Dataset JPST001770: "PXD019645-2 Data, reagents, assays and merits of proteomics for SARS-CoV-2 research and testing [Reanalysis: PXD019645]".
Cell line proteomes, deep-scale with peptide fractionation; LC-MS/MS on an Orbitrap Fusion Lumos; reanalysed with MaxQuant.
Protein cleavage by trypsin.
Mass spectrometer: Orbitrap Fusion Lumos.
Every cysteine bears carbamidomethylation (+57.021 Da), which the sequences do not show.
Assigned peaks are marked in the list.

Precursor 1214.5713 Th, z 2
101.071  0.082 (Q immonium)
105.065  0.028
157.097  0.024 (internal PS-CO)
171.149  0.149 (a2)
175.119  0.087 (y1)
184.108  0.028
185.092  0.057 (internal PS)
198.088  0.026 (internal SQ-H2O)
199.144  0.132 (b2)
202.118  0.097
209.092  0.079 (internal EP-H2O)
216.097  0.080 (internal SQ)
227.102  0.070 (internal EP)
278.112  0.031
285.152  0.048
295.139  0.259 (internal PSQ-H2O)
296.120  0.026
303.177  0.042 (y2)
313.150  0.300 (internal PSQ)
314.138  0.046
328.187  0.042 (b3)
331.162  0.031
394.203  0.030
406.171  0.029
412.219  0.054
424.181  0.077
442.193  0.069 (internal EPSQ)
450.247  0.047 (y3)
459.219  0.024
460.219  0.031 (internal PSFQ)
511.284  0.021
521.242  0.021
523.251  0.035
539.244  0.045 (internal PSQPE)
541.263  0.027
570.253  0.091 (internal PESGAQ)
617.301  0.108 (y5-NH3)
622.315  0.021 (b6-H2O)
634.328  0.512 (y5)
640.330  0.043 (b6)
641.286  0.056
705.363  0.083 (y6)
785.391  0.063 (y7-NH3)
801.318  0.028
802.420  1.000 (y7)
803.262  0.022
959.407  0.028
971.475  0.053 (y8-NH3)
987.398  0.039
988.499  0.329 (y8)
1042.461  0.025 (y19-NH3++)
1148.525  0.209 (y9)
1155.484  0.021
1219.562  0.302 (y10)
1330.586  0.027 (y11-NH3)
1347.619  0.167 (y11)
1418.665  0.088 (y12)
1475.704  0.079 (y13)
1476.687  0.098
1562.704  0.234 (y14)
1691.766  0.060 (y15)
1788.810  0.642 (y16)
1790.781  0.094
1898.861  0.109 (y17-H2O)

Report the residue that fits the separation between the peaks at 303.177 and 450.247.
The spacing of 147.070 matches phenylalanine (F), whose residue mass is 147.068.

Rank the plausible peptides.
  VVEPSQPESGAQACWPAPSFQR: 99%

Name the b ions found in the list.
b2, b3 and b6.

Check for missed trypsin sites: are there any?
No missed cleavages.